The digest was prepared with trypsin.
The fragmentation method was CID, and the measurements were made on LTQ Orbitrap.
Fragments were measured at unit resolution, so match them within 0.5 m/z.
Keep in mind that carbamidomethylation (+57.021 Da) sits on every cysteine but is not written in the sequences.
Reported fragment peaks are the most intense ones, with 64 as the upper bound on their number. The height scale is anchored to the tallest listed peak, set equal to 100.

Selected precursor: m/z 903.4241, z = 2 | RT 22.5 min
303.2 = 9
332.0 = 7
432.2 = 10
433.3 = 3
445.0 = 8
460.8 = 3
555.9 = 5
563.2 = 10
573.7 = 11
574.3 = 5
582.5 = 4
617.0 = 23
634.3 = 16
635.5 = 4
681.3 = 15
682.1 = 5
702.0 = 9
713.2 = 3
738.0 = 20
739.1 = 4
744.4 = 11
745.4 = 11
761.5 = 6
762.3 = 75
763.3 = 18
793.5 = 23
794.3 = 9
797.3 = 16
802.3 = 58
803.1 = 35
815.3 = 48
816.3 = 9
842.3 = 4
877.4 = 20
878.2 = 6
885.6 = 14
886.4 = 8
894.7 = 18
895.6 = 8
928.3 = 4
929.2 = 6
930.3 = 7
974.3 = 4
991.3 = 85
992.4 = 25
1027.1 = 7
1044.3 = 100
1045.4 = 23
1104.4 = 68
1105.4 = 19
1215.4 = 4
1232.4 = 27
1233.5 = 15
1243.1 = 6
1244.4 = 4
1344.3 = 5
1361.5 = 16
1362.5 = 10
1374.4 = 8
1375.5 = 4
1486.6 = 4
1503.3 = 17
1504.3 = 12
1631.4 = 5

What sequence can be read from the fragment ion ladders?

Since the precursor at m/z 903.4241 has charge 2+, its neutral mass is 1804.834 Da.

y ladder, starting at 19.018 for water plus a proton, read from the C-terminus:
y2 303.2: +284.2 = a gap that could be F + H, or H + M(+15.99), or K/Q + R
y3 432.2: +129.0 = E
y4 563.2: +131.0 = M
y5 634.3: +71.1 = A
y6 762.3: +128.0 = K/Q
y7 877.4: +115.1 = D
y8 991.3: +113.9 = N
y9 1104.4: +113.1 = L/I
y10 1232.4: +128.0 = K/Q
y11 1361.5: +129.1 = E
Last y ion to whole peptide (MH+): 444.3 = an unresolved gap

With a proton (1.007) as the starting point, the b ladder from the N-terminus reads:
b ion 332.0: +331.0 = an unresolved gap
b ion 445.0: +113.0 = L/I
b ion 574.3: +129.3 = E
b ion 702.0: +127.7 = K/Q
b ion 815.3: +113.3 = L/I
b ion 929.2: +113.9 = N
b ion 1044.3: +115.1 = D
b ion 1374.4: +330.1 = an unresolved gap
b ion 1503.3: +128.9 = E
Taking water and the last b ion from MH+ leaves 284.5 = a gap that could be F + H, or H + M(+15.99), or K/Q + R

From these steps alone: {331.0}LE(K/Q)LND(K/Q)AME{284.2}. Read L as L or I.

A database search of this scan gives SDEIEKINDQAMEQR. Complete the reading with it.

331.0 Da is SDE, whose residues add up to 331.102.
284.2 Da is QR, whose residues add up to 284.160.
The peptide's calculated mass is 1804.826 Da.

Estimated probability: 99%
Matched peaks:
ion	m/z
y2	303.2
b3	332.0
y3	432.2
y3 13C	433.3
b4	445.0
y4	563.2
b5	574.3
y10 2+ or y5-NH3	617.0
y5	634.3
y5 13C	635.5
y11 2+	681.3
b6	702.0
y12 2+	738.0
y6-NH3	745.4
y6	762.3
y6 13C	763.3
y13-H2O 2+	793.5
b7-H2O	797.3
y13 2+	802.3
b7	815.3
b7 13C	816.3
y7	877.4
y7 13C	878.2
b8	929.2
y8-NH3	974.3
y8	991.3
y8 13C	992.4
b9	1044.3
b9 13C	1045.4
y9	1104.4
y9 13C	1105.4
y10	1232.4
y10 13C	1233.5
y11	1361.5
y11 13C	1362.5
b12	1374.4
b12 13C	1375.5
b13-NH3	1486.6
b13	1503.3
b13 13C	1504.3